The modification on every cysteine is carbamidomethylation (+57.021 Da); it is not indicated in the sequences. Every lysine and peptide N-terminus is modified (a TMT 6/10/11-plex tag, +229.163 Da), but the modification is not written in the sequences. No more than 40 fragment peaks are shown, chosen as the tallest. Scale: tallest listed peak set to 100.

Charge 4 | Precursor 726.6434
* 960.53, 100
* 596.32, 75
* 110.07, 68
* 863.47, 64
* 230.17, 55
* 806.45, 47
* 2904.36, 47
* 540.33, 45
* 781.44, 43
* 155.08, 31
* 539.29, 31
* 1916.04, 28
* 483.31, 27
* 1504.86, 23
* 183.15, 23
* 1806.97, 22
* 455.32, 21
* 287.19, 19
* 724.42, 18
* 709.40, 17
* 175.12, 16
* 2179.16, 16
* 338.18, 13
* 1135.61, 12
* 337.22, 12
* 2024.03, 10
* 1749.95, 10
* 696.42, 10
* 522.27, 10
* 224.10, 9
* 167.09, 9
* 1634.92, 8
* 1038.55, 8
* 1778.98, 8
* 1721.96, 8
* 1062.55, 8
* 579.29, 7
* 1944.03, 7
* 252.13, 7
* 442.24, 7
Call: GPVGPSGPPGKDGTSGHPGPIGPP[Oxidation]GPR - leaning
Interpreted peaks:
- 175.12: y1
- 442.24: y4
- 539.29: y5
- 596.32: y6
- 709.40: y7
- 806.45: y8
- 863.47: y9
- 960.53: y10
- 287.19: b1
- 483.31: b3
- 540.33: b4
- 724.42: b6
- 781.44: b7
- 1504.86: b12
- 1749.95: b15
- 1806.97: b16
- 1944.03: b17
- 522.27: y5-NH3
- 579.29: y6-NH3
- 455.32: a3
- 696.42: a6
- 1721.96: a15
- 1778.98: a16
- 1916.04: a17
- 155.08: internal GP
- 252.13: internal GPP
- 110.07: Imm-H
- 230.17: intact tag

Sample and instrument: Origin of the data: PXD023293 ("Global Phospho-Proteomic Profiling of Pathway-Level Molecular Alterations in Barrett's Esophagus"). The sample comes from Homo sapiens. The sample: material: esophageal biopsy; multiplexed: Barrett's esophagus, paired adjacent normal and non-Barrett's control biopsies. The protease used was trypsin. These spectra were measured on Q Exactive HF-X. Processing: isotope clusters collapsed and converted to charge 1; other peaks left as measured.